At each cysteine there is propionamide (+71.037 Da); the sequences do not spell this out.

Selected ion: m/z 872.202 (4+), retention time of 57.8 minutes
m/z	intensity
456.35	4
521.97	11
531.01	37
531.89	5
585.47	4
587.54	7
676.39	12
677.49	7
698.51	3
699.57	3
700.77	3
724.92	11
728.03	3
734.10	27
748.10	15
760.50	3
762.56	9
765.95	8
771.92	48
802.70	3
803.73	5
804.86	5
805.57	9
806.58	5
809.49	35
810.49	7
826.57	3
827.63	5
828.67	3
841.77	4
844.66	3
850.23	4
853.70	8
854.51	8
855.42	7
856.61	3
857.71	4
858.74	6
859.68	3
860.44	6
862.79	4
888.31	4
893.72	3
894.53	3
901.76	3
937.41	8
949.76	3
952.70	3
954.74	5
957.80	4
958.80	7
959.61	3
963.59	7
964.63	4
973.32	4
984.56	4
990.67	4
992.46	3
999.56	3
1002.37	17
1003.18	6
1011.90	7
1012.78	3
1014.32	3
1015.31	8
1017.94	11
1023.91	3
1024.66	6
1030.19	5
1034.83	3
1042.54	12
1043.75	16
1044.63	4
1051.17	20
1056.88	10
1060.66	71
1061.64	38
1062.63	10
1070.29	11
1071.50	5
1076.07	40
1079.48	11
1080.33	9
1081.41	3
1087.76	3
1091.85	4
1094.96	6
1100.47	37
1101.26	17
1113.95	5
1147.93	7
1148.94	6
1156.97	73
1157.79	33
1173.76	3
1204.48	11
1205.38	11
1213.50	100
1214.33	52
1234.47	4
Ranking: {"IIGIDLGTSN[Deamidated]SAASVM[Oxidation]EGNRPVIIPSAEGTTVGGGK": "weak", "IIGIDLGTSNSAASVM[Oxidation]EGN[Deamidated]RPVIIPSAEGTTVGGGK": "very weak"}
Localization is not certain.
Matched peaks (top candidate): 676.39 (y8), 805.57 (y9), 963.59 (y11), 1060.66 (y12), 531.01 (y12++), 1173.76 (y13), 1043.75 (y21++), 1002.37 (b20++), 1051.17 (b21++), 1100.47 (b22++), 1156.97 (b23++), 1213.50 (b24++), 677.49 (y8 isotope), 806.58 (y9 isotope), 964.63 (y11 isotope), 1061.64 (y12 isotope)

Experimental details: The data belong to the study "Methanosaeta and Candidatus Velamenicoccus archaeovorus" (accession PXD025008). Conditions of this sample: run type: fraction series; organism: Methanosaeta and Candidatus Velamenicoccus archaeovorus (enrichment culture); material: cells; medium: methanogenic medium with limonene as carbon source; extract: 10 000 S pellet (10kS cells); fraction: gel slice 04. The proteins had been digested by trypsin. Acquired on LTQ Orbitrap Velos with CID. Expect fragment mass errors of up to 0.5 m/z.